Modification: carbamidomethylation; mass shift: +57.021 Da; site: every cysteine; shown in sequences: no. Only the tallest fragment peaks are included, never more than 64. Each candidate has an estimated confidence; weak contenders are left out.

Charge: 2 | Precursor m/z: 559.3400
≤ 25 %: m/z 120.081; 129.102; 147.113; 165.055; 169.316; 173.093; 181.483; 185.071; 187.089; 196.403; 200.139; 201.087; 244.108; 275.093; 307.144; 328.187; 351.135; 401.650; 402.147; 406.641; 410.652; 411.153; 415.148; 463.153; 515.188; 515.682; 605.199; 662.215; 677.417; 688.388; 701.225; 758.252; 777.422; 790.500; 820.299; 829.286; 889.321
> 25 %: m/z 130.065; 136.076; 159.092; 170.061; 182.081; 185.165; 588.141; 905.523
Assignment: VLDINLFRK [0.70]; alternatively VIDINLFRK [0.25]
Neutral mass: 1116.665 Da
Fragment assignments (top candidate): [(120.081, "Imm-F"), (129.102, "y1-H2O"), (147.113, "y1"), (185.165, "a2"), (328.187, "b3"), (677.417, "y5"), (790.500, "y6"), (905.523, "y7")]

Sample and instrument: The sample: organism: Plasmodium falciparum. Proteolysis was carried out with trypsin. Spectra were acquired by HCD fragmentation.